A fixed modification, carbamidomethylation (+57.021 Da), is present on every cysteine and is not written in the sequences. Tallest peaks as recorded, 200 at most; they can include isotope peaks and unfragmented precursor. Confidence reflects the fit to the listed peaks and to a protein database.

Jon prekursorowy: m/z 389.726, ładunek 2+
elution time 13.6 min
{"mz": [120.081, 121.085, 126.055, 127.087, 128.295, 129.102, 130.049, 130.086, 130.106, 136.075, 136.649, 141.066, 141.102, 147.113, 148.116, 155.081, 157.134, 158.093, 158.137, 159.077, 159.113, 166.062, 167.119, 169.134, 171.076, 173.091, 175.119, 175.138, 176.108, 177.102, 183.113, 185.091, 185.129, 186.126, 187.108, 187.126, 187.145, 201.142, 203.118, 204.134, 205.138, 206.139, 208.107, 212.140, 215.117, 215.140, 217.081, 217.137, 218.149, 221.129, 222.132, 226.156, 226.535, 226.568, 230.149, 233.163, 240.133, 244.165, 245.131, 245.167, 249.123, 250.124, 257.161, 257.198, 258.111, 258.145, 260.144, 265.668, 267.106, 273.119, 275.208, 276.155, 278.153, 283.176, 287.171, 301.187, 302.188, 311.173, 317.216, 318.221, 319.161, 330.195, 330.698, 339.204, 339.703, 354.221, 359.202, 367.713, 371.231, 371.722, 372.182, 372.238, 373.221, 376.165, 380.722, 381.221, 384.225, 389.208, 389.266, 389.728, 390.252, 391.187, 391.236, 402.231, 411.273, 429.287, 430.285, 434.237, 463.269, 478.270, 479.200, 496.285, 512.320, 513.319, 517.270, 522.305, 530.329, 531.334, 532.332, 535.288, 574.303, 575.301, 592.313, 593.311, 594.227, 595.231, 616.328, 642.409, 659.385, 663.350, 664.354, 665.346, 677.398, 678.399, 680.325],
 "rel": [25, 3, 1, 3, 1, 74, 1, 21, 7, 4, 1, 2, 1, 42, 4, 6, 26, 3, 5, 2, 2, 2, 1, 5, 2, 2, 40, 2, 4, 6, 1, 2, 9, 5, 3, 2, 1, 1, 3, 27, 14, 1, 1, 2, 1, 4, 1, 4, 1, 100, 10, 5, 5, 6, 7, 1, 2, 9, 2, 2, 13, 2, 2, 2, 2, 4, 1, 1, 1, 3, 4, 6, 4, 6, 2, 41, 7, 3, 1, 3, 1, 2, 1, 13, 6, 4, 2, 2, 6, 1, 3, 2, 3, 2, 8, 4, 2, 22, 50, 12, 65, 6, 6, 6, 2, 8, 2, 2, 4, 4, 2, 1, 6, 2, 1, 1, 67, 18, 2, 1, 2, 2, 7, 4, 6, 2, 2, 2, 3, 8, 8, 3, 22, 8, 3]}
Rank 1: TFTKGPK (secure, 99%)
Monoisotopic mass: 777.4385 Da
From protein: Electron transfer flavoprotein, beta subunit (Ferpe_1161, H9UCL7)
Location: 228-234
Measured neutral mass: 777.437 Da
Order taken from the database: T3-K4
Fragment matches: 221.129 -> a2; 129.102 -> y1-18; 530.329 -> y5; 147.113 -> y1; 301.187 -> y3; 120.081 -> imm. F; 677.398 -> y6; 130.086 -> y1-17; 531.334 -> y5 isotope; 339.204 -> y6^2+; 249.123 -> b2; 389.728 -> precursor^2+; 222.132 -> a2 isotope; 244.165 -> y2; 678.399 -> y6 isotope; 380.722 -> precursor-18^2+; 130.106 -> y1-18 isotope; 302.188 -> y3 isotope; 230.149 -> int. TK; 155.081 -> int. GP; 512.320 -> y5-18; 283.176 -> y3-18; 339.703 -> y6^2+ isotope; 226.156 -> y2-18; 148.116 -> y1 isotope; 381.221 -> precursor-18^2+ isotope; 478.270 -> b4; 127.087 -> int. GP-28; 659.385 -> y6-18; 121.085 -> imm. F isotope; 330.195 -> y6-18^2+; 212.140 -> int. TK-18; 245.167 -> y2 isotope; 287.171 -> int. TKG; 411.273 -> y4-18; 513.319 -> y5-18 isotope; 434.237 -> int. FTKG; 384.225 -> int. TKGP; 250.124 -> b2 isotope; 532.332 -> y5 2nd isotope; 535.288 -> b5; 330.698 -> y6-18^2+ isotope; 265.668 -> y5^2+

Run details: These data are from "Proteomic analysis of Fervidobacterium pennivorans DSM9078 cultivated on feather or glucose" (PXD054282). This one is from Fervidobacterium pennivorans DSM 9078. Proteins were extracted by bead-beating, briefly run into SDS-PAGE as a single band, alkylated and digested with trypsin. Peptides were analysed on an Orbitrap Exploris 480 in data-dependent mode and quantified by spectral counting. Recorded for this sample: strain: DSM 9078; genome: CP003260. The proteins underwent trypsin digestion. Instrument: Orbitrap Exploris 480.